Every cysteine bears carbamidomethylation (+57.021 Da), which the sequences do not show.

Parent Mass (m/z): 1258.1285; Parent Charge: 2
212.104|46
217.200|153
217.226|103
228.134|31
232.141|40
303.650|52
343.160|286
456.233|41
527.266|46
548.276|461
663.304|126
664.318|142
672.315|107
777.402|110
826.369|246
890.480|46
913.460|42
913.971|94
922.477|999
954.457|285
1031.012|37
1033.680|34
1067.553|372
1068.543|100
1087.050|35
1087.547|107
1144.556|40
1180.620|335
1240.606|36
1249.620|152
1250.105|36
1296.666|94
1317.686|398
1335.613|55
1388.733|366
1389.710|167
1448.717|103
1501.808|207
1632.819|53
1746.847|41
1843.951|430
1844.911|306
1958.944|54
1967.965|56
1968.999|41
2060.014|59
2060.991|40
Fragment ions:
y2 +GR: 232.14
y5 +STQ: 548.28
y6 +D: 663.30
y7 +Y: 826.37
y8 +K: 954.46
y9 +L: 1067.55
y10 +L: 1180.62
y11 +H: 1317.69
y12 +A: 1388.73
y13 +L: 1501.81
y16 +PNM: 1843.95
y16 2+: 922.48
y17 +D: 1958.94
y18 +T: 2060.01
y19 2+ +L: 1087.05
y20 2+ +D: 1144.56
b2 +IN: 228.13
b3 +D: 343.16
b6 +LTD: 672.32
b12: 1335.61
b13 +L: 1448.72
b17: 1967.97
y16-H2O 2+: 913.46
y16-NH3 2+: 913.97
parent-NH3 2+: 1249.62
int(PN): 212.10
int(PNMLA): 527.27
int(PNMLAH): 664.32
What it could be:
1) INDLTDPNMLAHLLKYDSTQGR [firm]
Error: -4.5 ppm | Explained intensity: 78% | Bond coverage: 15 of 21 | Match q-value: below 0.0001 | Taxon: Streptococcus mutans | Measured neutral mass: 2514.242 Da | Order not fixed by the main ion series: I1-N2, P7-M9, S18-Q20, G21-R22

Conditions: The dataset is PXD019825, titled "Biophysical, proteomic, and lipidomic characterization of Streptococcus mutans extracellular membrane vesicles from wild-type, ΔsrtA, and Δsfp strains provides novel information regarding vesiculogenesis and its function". The analysed material came from Streptococcus mutans serotype C. Proteolysis: trypsin. Data acquired on Q Exactive HF.